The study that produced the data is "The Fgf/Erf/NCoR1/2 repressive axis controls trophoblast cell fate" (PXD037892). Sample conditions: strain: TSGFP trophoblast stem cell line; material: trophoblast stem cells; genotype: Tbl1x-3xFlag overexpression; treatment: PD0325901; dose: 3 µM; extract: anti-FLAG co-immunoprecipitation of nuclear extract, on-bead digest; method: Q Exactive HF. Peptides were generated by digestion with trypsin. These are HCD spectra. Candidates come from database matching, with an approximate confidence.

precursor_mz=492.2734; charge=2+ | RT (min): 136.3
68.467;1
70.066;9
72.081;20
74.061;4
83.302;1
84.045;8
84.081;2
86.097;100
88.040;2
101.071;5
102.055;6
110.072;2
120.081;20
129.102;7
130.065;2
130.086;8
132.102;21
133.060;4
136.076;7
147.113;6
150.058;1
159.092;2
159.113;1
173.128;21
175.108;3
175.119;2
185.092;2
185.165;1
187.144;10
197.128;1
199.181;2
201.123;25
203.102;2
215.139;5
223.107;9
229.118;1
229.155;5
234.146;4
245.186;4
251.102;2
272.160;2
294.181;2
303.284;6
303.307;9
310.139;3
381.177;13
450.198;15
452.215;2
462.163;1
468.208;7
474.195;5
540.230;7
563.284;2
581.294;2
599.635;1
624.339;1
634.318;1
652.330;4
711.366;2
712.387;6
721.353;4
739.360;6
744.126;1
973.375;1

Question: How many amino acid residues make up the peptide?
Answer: The peptide is 10 residues long.

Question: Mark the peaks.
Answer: 132.102 (y1 +L); 245.186 (y2 +I); 712.387 (y7); 201.123 (b2 +SL); 272.160 (b3 +A); 581.294 (b6 +PPD); 652.330 (b7 +A); 739.360 (b8 +S); 563.284 (b6-H2O); 634.318 (b7-H2O); 721.353 (b8-H2O); 173.128 (a2); 624.339 (a7); 711.366 (a8); 310.139 (int. PPD); 381.177 (int. APPD); 468.208 (int. PPDAS); 70.066 (imm. P); 86.097 (imm. L/I); 88.040 (imm. D)

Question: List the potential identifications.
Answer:
* SLAPPDASIL	firm